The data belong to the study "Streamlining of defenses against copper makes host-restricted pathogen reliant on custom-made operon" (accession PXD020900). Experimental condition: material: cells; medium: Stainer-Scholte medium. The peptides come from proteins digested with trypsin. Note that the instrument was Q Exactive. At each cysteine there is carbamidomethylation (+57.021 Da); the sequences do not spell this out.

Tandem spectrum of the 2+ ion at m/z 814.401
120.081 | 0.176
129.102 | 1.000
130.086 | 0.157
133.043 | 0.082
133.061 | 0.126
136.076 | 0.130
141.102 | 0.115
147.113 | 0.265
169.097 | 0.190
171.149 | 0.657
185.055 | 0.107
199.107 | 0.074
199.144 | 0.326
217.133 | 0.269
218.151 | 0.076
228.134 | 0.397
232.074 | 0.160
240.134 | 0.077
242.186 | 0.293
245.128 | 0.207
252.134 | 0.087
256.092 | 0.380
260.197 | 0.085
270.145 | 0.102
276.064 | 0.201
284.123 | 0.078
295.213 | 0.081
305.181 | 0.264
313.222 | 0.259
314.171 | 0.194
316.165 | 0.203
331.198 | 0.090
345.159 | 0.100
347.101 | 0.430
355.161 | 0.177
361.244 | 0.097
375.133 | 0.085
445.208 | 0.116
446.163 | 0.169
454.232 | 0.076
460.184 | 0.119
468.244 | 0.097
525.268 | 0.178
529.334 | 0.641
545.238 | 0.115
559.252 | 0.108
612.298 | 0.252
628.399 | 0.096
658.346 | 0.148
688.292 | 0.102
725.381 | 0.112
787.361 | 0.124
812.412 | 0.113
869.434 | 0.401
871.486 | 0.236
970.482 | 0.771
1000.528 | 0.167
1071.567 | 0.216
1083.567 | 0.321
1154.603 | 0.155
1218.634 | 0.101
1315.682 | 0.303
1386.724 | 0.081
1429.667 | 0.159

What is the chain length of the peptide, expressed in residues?
Peptide length = 16 residues.

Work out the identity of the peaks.
- 129.102: y1-H2O+
- 970.482: y10+
- 171.149: a2+
- 347.101: internal DCA
- 869.434: y9+
- 199.144: b2+
- 1083.567: y11+
- 147.113: y1+
- 305.181: y3+
- 612.298: y6+
- 314.171: b3+
- 525.268: y5+
- 1429.667: y14+
- 130.086: y1-NH3+
- 1154.603: y12+
- 136.076: Imm-Y
- 460.184: internal DCAI
- 545.238: b5+
- 812.412: y8+
- 725.381: y7+
- 345.159: internal CAI
- 468.244: y4+
- 375.133: internal VDC
- 133.043: Imm-C(cam)
- 218.151: y2+

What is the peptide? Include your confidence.
VVDCAITGSLSGYSAK
Reliability: confident, 99%
Not ruled out: -
Likely interfering peptide: LKAPFAEGGEVPATLK, 2+, precursor 814.45. Ions: b2+ 242.186, y2+ 260.197, b3+ 313.222, y3+ 361.244, y5+ 529.334, y6+ 628.399, y9+ 871.486, y10+ 1000.528, y11+ 1071.567, y12+ 1218.634, y13+ 1315.682, y14+ 1386.724